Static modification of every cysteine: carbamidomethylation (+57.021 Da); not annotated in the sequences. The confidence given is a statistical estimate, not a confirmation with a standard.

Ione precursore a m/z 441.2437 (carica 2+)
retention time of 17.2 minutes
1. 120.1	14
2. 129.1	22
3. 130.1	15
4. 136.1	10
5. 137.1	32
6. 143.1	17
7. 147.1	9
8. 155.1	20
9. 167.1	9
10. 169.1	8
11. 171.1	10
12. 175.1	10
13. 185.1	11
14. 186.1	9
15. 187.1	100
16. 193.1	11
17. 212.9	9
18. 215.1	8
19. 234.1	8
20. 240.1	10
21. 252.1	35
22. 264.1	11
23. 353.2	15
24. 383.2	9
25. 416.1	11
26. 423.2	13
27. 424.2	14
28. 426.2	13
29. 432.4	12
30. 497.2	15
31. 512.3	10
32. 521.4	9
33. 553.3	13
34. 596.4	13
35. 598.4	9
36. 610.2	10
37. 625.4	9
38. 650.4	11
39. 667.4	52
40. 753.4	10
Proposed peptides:
1. EGVVAAAEK[+8.0142] (prob. 99%)
Modifications: a heavy SILAC label on K9 | Molecular formula: C31[13C]6H64N8[15N]2O14 | Theoretical neutral mass: 880.4745 Da | Mass error: -1.9 ppm | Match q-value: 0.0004 | Measured neutral mass: 880.473 Da
Annotation:
- b2, 187.1
- y1-H2O, 137.1
- y1, 155.1
- y5, 497.2
- y4, 426.2
- y6, 596.4
- parent-H2O++, 432.4
- b7, 598.4
- b2-H2O, 169.1

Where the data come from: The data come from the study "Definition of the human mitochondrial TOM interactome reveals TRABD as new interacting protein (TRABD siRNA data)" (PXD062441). The specimen is from Homo sapiens. Conditions of this sample: strain: HEK293 Flp-In T-REx; material: whole cell lysate; medium: SILAC DMEM high glucose with 10% dialyzed FBS; time: 72 h after siRNA transfection; silac mix: TRABD siRNA versus non-targeting siRNA. The protease here was trypsin. MS instrument: Orbitrap Ascend | fragmentation: HCD. Fragment m/z values are accurate only to about 0.5.